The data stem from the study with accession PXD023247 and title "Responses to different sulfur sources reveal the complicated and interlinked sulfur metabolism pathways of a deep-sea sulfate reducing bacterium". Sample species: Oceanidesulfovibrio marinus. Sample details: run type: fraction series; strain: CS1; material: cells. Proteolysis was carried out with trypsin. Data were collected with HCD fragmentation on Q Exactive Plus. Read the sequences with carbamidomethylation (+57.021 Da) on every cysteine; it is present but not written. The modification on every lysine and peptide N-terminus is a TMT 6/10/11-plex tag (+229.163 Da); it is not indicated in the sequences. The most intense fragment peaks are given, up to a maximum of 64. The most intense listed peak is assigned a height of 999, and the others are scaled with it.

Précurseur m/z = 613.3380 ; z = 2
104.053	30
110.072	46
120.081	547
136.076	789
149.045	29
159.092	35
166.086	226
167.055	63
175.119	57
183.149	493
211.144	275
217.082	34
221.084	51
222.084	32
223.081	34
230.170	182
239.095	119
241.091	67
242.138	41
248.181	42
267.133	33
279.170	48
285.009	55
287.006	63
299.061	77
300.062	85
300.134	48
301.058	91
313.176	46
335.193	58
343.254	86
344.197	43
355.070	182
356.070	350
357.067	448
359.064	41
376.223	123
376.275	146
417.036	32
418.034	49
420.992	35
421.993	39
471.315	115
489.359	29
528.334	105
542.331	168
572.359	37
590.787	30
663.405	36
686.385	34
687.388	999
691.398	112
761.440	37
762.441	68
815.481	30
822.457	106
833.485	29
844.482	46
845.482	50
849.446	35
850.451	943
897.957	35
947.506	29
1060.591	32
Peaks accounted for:
Imm-F 120.081
Imm-Y 136.076
y1 166.086
PI-CO internal 183.149
PI internal 211.144
TD internal 217.082
intact tag 230.170
y2 279.170
b1 343.254
y3 376.223
b2 471.315
b3 572.359
b4 687.388
a5 822.457
b5 850.451
b6 947.506
b7 1060.591
Peptide: IQTDYPIF
Probability correct: 99%
Modifications: only the fixed ones; Elemental formula: C56[13C]4H89N10[15N]O16; Calculated mass: 1224.6593 Da; Share of listed intensity explained: 60%; Bonds covered: 7 of 7; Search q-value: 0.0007; From protein: OmpA-like domain-containing protein (DQK91_12675, A0A6P1ZG84); Taxon: Oceanidesulfovibrio marinus; Termini: one end was not made by the enzyme